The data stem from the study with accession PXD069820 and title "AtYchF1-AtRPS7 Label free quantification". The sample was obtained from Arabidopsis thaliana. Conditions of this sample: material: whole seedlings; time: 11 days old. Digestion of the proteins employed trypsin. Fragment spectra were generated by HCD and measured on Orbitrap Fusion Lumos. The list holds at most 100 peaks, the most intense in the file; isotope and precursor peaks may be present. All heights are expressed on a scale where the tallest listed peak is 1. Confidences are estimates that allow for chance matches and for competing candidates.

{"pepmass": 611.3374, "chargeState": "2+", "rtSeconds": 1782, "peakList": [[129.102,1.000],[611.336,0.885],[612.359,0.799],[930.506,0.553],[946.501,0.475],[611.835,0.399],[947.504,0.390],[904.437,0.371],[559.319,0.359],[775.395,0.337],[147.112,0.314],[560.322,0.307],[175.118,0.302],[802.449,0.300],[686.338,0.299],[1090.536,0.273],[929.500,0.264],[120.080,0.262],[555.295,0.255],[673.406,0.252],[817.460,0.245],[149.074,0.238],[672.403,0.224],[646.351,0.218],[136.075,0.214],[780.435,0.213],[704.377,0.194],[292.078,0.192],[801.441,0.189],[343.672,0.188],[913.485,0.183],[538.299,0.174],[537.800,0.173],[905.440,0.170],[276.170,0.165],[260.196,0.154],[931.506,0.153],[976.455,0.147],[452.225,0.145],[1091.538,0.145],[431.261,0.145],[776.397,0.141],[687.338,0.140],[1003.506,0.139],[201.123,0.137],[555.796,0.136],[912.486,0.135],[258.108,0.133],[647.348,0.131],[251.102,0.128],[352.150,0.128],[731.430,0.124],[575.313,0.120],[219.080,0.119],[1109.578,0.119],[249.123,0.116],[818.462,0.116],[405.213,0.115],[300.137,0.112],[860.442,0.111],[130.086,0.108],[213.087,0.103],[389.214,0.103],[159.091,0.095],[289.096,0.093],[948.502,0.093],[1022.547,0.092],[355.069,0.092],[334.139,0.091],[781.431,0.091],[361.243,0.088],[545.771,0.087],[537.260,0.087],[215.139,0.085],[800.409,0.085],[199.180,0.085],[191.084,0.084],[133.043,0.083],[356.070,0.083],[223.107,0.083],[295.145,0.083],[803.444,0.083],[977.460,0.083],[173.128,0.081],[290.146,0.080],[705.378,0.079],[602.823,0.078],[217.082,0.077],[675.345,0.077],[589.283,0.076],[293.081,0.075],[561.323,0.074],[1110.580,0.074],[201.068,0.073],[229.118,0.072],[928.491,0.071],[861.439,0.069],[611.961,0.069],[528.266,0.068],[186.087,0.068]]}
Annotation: [(147.112, "y1 +K"), (260.196, "y2 +L"), (431.261, "y4 +GN"), (704.377, "y6 +C[Carbamidomethyl]I"), (817.460, "y7 +L"), (946.501, "y8 +E"), (537.800, "y9²⁺ +K"), (276.170, "b2 +FK"), (405.213, "b3 +E"), (129.102, "y1-H2O"), (130.086, "y1-NH3"), (928.491, "y8-H2O"), (602.823, "parent-NH3²⁺"), (611.336, "parent²⁺"), (120.080, "immonium F"), (133.043, "immonium C(cam)"), (538.299, "y9²⁺ 13C"), (611.835, "parent²⁺ 13C"), (705.378, "y6 13C"), (818.462, "y7 13C"), (947.504, "y8 13C"), (948.502, "y8 13C2")]
Ranked matches:
  FKELC[Carbamidomethyl]IGNLK [low]
  FKELC[Carbamidomethyl]LGNLK [low]
Mass alone cannot separate the I and L versions.
Measured neutral mass: 1220.660 Da
Likely interfering peptide: MC[Carbamidomethyl]QELGLVDR, 2+, precursor 610.79. Ions: y1 175.118, y2 290.146, b2 292.078, y3 389.214, y5 559.319, y6 672.403, y7 801.441, y8 929.500